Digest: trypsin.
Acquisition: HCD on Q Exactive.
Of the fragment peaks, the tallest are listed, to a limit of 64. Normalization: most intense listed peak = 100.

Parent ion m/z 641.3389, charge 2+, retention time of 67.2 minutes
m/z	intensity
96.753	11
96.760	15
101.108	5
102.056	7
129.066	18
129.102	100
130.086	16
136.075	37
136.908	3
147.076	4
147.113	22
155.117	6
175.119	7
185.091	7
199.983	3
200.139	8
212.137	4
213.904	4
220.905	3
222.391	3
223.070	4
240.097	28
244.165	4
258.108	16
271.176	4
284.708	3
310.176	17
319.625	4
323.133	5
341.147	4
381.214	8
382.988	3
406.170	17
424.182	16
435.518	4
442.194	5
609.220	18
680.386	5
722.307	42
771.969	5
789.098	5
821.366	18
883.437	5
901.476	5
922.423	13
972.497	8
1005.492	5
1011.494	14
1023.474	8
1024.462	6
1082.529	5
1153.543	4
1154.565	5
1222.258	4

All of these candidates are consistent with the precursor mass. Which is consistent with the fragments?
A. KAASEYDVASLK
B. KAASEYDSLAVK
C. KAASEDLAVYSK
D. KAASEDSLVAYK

Candidate D, KAASEDSLVAYK.

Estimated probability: 99%
Interpreted peaks:
  147.11 y1
  310.18 y2
  381.21 y3
  1011.49 y9
  1082.53 y10
  200.14 b2
  271.18 b3
  972.50 b10
  129.10 y1-H2O
  130.09 y1-NH3
  101.11 a1
  102.06 Imm-E
  136.08 Imm-Y